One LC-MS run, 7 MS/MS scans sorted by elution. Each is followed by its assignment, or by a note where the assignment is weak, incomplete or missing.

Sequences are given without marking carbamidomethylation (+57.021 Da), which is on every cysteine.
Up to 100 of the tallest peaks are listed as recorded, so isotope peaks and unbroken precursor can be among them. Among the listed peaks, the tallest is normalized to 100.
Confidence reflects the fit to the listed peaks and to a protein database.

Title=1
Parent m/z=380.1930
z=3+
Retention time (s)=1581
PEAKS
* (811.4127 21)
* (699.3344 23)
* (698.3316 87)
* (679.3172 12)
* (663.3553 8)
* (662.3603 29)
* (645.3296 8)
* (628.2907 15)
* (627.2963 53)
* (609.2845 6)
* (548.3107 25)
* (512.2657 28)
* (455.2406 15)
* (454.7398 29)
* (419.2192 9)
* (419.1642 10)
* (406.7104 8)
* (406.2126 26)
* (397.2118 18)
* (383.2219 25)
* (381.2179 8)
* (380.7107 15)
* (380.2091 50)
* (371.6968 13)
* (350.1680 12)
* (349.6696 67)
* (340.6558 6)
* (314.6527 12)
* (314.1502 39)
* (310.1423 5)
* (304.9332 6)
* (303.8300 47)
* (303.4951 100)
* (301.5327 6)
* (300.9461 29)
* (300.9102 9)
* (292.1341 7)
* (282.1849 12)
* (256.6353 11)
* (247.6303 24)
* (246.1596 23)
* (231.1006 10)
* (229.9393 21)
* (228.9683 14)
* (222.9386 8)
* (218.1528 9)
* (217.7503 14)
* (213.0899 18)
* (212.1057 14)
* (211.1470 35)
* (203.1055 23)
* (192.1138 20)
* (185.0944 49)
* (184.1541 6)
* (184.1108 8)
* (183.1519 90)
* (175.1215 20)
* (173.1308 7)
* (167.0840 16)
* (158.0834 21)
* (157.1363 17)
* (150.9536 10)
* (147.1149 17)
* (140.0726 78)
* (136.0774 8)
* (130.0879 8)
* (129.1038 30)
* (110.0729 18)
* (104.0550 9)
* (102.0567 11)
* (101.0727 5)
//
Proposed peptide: ETPLAN[+0.9840]EHAR
Match probability: 0.99
Precursor error: +13.8 ppm
Observed mass: 1137.557 Da
Labelled peaks: 102.0567 [a1] | 110.0729 [imm. H] | 175.1215 [y1] | 183.1519 [int(PL-CO)] | 184.1541 [int(PL-CO)+i] | 192.1138 [y3²⁺] | 203.1055 [a2] | 211.1470 [int(PL)] | 213.0899 [b2-H2O] | 231.1006 [b2] | 246.1596 [y2] | 247.6303 [y4-H2O²⁺] | 256.6353 [y4²⁺] | 282.1849 [int(PLA)] | 303.4951 [y8³⁺] | 303.8300 [y8³⁺+i] | 310.1423 [b3-H2O] | 314.1502 [y5²⁺] | 314.6527 [y5²⁺+i] | 349.6696 [y6²⁺] | 350.1680 [y6²⁺+i] | 383.2219 [y3] | 397.2118 [int(PLAN[+0.9840])] | 406.2126 [y7²⁺] | 406.7104 [y7²⁺+i] | 454.7398 [y8²⁺] | 455.2406 [y8²⁺+i] | 512.2657 [y4] | 698.3316 [y6] | 699.3344 [y6+i] | 811.4127 [y7]

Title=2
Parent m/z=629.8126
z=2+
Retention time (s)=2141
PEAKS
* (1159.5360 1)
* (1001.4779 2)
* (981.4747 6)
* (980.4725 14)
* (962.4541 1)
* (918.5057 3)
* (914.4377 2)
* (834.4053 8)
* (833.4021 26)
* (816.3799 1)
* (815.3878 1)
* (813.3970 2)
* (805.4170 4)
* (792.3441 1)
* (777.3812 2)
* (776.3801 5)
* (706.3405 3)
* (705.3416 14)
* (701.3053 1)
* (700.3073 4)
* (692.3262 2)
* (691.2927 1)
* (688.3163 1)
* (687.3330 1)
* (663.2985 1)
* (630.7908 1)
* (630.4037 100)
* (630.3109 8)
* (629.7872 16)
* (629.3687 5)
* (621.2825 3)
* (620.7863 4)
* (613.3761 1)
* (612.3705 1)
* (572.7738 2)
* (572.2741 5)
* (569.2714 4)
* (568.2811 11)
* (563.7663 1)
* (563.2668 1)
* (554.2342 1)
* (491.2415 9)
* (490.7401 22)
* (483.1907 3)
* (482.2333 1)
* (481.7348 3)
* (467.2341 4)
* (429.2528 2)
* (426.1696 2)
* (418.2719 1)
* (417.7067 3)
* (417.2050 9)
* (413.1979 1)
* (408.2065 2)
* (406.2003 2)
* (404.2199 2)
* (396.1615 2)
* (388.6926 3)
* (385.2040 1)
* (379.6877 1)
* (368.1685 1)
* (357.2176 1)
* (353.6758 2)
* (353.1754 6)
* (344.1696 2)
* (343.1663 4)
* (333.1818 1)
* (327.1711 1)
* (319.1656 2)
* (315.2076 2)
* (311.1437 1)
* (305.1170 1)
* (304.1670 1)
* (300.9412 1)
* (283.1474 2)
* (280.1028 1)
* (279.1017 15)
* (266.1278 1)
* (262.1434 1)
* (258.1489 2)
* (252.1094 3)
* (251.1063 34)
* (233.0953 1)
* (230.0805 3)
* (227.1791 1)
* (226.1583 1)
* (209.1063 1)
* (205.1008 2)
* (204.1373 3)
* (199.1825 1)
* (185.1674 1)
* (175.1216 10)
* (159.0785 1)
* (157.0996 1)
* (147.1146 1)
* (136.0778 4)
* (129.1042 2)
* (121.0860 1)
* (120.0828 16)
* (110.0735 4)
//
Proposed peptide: VGTSTIMYSN[+0.9840]GK
Match probability: 0.90
Precursor error: +15.5 ppm
Protein: Glutamate 5-kinase (proB, A0A1D2KX62)
Position in protein: 15-26
Observed mass: 1257.611 Da
Labelled peaks: 129.1042 [a2] | 136.0778 [imm. Y] | 147.1146 [y1] | 157.0996 [b2] | 204.1373 [y2] | 258.1489 [b3] | 319.1656 [y3] | 327.1711 [b4-H2O] | 406.2003 [y4] | 569.2714 [y5] | 700.3073 [y6] | 701.3053 [y6+i] | 813.3970 [y7] | 914.4377 [y8] | 1001.4779 [y9] | 1159.5360 [y11]

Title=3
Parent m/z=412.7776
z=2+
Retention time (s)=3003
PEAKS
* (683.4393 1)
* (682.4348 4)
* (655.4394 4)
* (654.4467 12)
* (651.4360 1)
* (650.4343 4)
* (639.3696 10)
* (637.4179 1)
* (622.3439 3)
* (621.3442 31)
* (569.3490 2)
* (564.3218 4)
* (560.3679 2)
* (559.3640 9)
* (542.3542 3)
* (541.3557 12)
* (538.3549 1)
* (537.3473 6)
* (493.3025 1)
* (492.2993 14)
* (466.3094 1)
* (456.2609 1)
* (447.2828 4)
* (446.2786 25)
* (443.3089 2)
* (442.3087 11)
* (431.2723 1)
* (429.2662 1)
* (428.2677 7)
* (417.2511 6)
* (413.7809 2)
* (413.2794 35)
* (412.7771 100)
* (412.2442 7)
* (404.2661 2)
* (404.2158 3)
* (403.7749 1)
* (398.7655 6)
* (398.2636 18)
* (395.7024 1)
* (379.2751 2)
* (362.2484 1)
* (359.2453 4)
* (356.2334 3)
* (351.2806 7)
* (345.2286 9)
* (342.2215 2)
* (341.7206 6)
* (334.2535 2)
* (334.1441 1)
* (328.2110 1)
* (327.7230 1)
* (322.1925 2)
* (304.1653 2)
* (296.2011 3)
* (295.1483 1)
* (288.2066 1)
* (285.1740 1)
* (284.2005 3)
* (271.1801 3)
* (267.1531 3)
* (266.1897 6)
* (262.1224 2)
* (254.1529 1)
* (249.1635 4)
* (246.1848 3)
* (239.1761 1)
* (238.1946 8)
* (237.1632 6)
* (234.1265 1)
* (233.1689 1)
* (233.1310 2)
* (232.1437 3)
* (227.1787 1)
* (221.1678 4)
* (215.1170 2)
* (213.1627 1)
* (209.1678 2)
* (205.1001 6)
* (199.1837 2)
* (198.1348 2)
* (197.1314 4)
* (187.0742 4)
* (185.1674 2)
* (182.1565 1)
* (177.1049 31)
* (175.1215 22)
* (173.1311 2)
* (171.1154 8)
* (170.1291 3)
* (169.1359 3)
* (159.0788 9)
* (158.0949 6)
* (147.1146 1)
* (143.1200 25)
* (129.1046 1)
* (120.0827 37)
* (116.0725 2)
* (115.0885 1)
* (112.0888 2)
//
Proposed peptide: not identified
Observed mass: 823.541 Da

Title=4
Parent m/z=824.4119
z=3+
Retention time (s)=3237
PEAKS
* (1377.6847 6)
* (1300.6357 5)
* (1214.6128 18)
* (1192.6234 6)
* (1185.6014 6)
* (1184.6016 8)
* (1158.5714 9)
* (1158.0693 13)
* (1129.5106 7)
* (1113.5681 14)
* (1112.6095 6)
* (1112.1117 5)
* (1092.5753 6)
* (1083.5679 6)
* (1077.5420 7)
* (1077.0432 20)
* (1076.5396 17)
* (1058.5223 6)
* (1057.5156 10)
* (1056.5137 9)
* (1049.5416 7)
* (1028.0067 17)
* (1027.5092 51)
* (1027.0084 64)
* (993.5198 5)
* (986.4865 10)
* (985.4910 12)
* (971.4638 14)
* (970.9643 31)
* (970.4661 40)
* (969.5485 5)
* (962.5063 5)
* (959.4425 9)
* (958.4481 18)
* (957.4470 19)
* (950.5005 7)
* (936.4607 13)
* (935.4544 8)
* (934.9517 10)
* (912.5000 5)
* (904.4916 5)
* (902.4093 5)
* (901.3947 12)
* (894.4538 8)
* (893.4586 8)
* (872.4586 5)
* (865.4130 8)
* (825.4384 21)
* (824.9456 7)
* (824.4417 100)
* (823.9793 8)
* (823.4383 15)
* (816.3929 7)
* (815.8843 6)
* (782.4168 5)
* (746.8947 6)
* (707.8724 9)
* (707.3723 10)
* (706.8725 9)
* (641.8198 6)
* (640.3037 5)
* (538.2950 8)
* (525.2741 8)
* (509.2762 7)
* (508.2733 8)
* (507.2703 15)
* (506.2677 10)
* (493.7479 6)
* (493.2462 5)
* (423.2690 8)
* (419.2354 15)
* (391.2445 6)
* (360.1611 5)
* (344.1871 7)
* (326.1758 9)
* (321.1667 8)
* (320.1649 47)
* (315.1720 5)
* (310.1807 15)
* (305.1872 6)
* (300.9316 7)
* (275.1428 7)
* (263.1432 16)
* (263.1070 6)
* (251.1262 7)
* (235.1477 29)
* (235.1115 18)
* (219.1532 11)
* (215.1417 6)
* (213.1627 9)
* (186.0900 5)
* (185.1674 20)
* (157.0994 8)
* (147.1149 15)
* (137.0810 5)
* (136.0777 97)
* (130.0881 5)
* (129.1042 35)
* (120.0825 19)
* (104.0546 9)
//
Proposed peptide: GVYVLAD[-18.0106]SGEGEKTTAEMIDLYK
Match probability: 0.15
Other candidates: GVYVLADS[-18.0106]GEGEKTTAEMIDLYK (0.10); GVYVLADSGE[-18.0106]GEKTTAEMIDLYK (0.05); GVYVLADSGEGE[-18.0106]KTTAEMIDLYK (0.05); other (0.65)
Positional isomers that this scan does not fully resolve.
Observed mass: 2470.214 Da
Labelled peaks for the first candidate: 104.0546 [imm. M] | 129.1042 [a2] | 130.0881 [y1-NH3] | 136.0777 [imm. Y] | 137.0810 [imm. Y+i] | 147.1149 [y1] | 157.0994 [b2] | 185.1674 [int(VL-CO)] | 213.1627 [int(VL)] | 235.1477 [int(VY-CO)] | 263.1432 [int(VY)] | 310.1807 [y2] | 315.1720 [int(GEK)] | 320.1649 [b3] | 321.1667 [b3+i] | 360.1611 [int(MID)] | 419.2354 [b4] | 423.2690 [y3] | 538.2950 [y4] | 782.4168 [y6] | 893.4586 [y7-H2O] | 934.9517 [y17²⁺] | 935.4544 [y17²⁺+i] | 970.4661 [y18²⁺] | 970.9643 [y18²⁺+i] | 971.4638 [y18²⁺+2i] | 1027.0084 [y19²⁺] | 1027.5092 [y19²⁺+i] | 1028.0067 [y19²⁺+2i] | 1076.5396 [y20²⁺] | 1077.0432 [y20²⁺+i] | 1077.5420 [y20²⁺+2i] | 1158.0693 [y21²⁺] | 1158.5714 [y21²⁺+i] | 1184.6016 [y10] | 1185.6014 [y10+i]

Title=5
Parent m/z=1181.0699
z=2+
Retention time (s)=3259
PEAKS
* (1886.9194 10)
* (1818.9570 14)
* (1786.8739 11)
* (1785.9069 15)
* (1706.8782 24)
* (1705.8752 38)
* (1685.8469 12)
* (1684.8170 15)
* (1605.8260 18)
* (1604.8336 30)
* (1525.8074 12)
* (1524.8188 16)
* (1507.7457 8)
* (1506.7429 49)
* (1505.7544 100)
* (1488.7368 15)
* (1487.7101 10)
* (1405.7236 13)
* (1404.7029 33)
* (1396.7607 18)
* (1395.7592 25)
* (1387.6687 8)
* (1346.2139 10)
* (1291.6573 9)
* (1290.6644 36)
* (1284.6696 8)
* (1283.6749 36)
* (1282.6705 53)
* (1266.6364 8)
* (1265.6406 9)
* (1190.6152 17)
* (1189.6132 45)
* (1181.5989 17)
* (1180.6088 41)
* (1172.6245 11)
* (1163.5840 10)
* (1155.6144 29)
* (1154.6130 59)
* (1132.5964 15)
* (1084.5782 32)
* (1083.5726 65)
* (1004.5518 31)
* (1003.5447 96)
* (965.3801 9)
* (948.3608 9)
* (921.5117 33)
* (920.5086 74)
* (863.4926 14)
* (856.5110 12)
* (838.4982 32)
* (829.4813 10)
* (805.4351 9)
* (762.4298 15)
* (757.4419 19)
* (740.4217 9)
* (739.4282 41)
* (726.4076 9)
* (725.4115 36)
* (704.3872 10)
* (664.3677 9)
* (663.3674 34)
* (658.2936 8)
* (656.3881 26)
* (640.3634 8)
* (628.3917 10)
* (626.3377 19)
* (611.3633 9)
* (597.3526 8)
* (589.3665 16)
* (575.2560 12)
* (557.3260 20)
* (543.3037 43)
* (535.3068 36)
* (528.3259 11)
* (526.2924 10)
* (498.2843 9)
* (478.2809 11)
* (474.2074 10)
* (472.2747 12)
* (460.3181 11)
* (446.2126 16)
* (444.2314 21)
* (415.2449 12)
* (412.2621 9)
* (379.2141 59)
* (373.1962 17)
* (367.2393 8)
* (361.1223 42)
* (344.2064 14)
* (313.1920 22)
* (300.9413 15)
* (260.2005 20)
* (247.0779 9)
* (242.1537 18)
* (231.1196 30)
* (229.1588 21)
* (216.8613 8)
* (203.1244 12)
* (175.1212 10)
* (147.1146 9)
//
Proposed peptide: MDNLTTCEIQAYGTVQGVGFR picked at isotope +1
Match probability: 0.99
Protein: acylphosphatase (acyP, A0A1D2LZE8)
Position in protein: 1-21
Observed mass: 2360.125 Da (M+1 peak)
Labelled peaks: 175.1212 [y1] | 247.0779 [b2] | 313.1920 [int(IQA)] | 361.1223 [b3] | 379.2141 [y3] | 446.2126 [a4] | 474.2074 [b4] | 478.2809 [y4] | 535.3068 [y5] | 575.2560 [b5] | 658.2936 [b6-H2O] | 663.3674 [y6] | 664.3677 [y6+i] | 762.4298 [y7] | 863.4926 [y8] | 920.5086 [y9] | 921.5117 [y9+i] | 948.3608 [b8-NH3] | 965.3801 [b8] | 1083.5726 [y10] | 1084.5782 [y10+i] | 1154.6130 [y11] | 1155.6144 [y11+i] | 1265.6406 [y12-NH3] | 1266.6364 [y12-NH3+i] | 1282.6705 [y12] | 1283.6749 [y12+i] | 1284.6696 [y12+2i] | 1395.7592 [y13] | 1396.7607 [y13+i] | 1524.8188 [y14] | 1684.8170 [y15] | 1785.9069 [y16] | 1886.9194 [y17]

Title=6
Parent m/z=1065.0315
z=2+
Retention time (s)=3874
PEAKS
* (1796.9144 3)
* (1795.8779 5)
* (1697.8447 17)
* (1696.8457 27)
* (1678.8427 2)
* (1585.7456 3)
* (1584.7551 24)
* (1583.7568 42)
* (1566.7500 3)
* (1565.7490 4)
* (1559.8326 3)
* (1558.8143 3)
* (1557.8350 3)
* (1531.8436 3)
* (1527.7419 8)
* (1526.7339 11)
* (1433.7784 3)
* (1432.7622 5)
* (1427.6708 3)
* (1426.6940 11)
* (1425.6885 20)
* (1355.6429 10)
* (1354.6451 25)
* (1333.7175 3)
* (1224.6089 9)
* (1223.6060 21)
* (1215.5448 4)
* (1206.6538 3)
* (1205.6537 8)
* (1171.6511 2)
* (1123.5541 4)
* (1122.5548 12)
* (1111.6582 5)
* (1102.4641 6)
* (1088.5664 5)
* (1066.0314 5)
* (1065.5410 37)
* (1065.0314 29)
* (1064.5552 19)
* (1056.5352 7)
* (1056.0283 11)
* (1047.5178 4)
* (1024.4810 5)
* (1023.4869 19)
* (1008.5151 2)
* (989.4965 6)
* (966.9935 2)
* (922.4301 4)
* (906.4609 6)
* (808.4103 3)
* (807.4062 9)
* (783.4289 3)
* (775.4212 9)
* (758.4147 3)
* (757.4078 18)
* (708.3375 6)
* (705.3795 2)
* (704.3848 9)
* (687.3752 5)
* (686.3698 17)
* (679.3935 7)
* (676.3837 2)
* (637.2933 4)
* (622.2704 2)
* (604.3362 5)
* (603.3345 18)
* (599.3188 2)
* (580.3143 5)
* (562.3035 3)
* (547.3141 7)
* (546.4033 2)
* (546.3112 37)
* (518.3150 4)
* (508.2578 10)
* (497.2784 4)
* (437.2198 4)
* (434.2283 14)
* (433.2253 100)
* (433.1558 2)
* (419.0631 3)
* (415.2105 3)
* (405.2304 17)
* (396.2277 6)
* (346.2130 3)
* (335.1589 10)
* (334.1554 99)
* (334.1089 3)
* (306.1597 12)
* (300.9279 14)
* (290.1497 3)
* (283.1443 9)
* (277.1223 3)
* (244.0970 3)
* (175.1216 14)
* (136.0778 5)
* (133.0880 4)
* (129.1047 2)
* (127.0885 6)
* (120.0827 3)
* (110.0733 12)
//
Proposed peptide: VN[-17.0265]HVLGTAMTVTDVAEAFDR
Match probability: 0.75
Other candidates: other (0.25)
Observed mass: 2128.048 Da
Labelled peaks: 110.0733 [imm. H] | 120.0827 [imm. F] | 175.1216 [y1] | 290.1497 [y2] | 306.1597 [a3] | 334.1554 [b3] | 335.1589 [b3+i] | 405.2304 [a4] | 415.2105 [b4-H2O] | 433.2253 [b4] | 434.2283 [b4+i] | 437.2198 [y3] | 508.2578 [y4] | 518.3150 [a5] | 546.3112 [b5] | 547.3141 [b5+i] | 603.3345 [b6] | 604.3362 [b6+i] | 676.3837 [a7] | 686.3698 [b7-H2O] | 687.3752 [b7-H2O+i] | 704.3848 [b7] | 708.3375 [y6] | 757.4078 [b8-H2O] | 758.4147 [b8-H2O+i] | 775.4212 [b8] | 807.4062 [y7] | 808.4103 [y7+i] | 906.4609 [b9] | 922.4301 [y8] | 966.9935 [y18²⁺] | 989.4965 [b10-H2O] | 1023.4869 [y9] | 1056.0283 [precursor-H2O²⁺] | 1056.5352 [precursor-H2O²⁺+i] | 1065.0314 [precursor²⁺] | 1065.5410 [precursor²⁺+i] | 1088.5664 [b11-H2O] | 1122.5548 [y10] | 1123.5541 [y10+i] | 1223.6060 [y11] | 1224.6089 [y11+i] | 1354.6451 [y12] | 1355.6429 [y12+i] | 1425.6885 [y13] | 1426.6940 [y13+i] | 1526.7339 [y14] | 1527.7419 [y14+i] | 1565.7490 [y15-H2O] | 1566.7500 [y15-H2O+i] | 1583.7568 [y15] | 1584.7551 [y15+i] | 1585.7456 [y15+2i] | 1678.8427 [y16-H2O] | 1696.8457 [y16] | 1697.8447 [y16+i]

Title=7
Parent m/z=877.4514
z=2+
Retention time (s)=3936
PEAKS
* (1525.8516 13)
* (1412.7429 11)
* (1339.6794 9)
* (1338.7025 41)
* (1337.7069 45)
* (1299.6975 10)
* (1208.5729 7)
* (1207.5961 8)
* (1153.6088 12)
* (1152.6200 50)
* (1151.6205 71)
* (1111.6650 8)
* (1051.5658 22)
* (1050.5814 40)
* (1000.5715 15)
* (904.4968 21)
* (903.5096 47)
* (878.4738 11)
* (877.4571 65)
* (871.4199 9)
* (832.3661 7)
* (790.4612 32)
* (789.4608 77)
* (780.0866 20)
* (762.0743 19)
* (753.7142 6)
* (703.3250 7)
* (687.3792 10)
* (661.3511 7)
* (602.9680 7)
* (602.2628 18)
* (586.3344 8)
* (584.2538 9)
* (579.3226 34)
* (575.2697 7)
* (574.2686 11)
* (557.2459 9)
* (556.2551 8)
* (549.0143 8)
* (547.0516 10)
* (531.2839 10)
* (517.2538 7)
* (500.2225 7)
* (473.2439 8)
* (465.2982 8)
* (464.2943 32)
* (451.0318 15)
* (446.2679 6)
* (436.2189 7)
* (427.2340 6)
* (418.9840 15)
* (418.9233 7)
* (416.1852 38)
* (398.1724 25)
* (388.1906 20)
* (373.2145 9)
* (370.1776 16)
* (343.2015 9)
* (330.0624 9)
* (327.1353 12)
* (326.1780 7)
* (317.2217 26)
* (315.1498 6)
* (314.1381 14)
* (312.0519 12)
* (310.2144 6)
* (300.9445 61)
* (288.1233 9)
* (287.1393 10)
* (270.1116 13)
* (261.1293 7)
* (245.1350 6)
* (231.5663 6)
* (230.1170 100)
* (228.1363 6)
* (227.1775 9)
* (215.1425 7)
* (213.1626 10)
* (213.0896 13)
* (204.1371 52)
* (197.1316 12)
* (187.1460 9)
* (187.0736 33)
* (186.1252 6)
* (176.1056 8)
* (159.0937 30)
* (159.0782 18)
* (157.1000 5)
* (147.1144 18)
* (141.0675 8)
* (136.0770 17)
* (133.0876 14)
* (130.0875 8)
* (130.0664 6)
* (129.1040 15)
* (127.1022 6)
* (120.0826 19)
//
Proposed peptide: GETGAWTFNPIDFLGK picked at isotope +1
Match probability: 0.99
Protein: Carbonic anhydrase (BTBSAS_10144, A0A1D2KNE6)
Position in protein: 159-174
Observed mass: 1752.888 Da (M+1 peak)
Labelled peaks: 120.0826 [imm. F] | 129.1040 [y1-H2O] | 130.0875 [y1-NH3] | 147.1144 [y1] | 159.0782 [a2] | 159.0937 [imm. W] | 186.1252 [y2-H2O] | 187.0736 [b2] | 204.1371 [y2] | 230.1170 [int(TGA)] | 270.1116 [b3-H2O] | 288.1233 [b3] | 315.1498 [int(GAW)] | 317.2217 [y3] | 326.1780 [int(PID)] | 327.1353 [b4-H2O] | 388.1906 [a5] | 398.1724 [b5-H2O] | 416.1852 [b5] | 464.2943 [y4] | 465.2982 [y4+i] | 473.2439 [int(PIDF)] | 574.2686 [a6] | 575.2697 [a6+i] | 579.3226 [y5] | 584.2538 [b6-H2O] | 586.3344 [int(PIDFL)] | 602.2628 [b6] | 703.3250 [b7] | 789.4608 [y7] | 790.4612 [y7+i] | 832.3661 [b8-H2O] | 903.5096 [y8] | 1050.5814 [y9] | 1151.6205 [y10] | 1152.6200 [y10+i] | 1337.7069 [y11] | 1338.7025 [y11+i]

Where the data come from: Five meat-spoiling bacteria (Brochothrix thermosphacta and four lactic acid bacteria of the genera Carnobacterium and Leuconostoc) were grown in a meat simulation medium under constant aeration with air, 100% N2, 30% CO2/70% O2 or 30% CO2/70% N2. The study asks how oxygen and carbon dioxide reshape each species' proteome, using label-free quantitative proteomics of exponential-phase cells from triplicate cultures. Sample conditions: material: bacterial cells; medium: meat simulation medium; time: exponential growth phase. Peptides were generated by digestion with trypsin. Tandem mass spectra were obtained on Q Exactive HF-X by means of HCD fragmentation.